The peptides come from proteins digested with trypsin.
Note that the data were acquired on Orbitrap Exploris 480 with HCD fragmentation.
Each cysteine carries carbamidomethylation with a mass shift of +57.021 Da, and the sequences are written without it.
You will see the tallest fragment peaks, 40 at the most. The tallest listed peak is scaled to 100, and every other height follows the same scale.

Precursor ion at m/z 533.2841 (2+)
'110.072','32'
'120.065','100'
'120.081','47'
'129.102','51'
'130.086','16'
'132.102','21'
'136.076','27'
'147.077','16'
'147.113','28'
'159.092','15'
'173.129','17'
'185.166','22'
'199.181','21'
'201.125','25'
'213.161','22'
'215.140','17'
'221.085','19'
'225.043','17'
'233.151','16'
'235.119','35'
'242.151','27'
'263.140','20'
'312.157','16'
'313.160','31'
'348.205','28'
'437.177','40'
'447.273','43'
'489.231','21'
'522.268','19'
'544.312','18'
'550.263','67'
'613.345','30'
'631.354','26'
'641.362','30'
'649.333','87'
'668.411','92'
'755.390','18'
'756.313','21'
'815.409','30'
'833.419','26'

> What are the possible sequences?
SDPHIVPSIT
ID confidence: 0.99

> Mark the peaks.
110.072: Imm-H | 120.065: y1 | 215.140: y2-H2O | 233.151: y2 | 348.205: PHI internal | 437.177: b4 | 447.273: PHIV internal | 522.268: a5 | 550.263: b5 | 631.354: PHIVPS internal | 649.333: b6 | 815.409: b8-H2O | 833.419: b8

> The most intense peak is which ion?
m/z 120.065 is due to y1, that is, the last residue (T), charge 1+.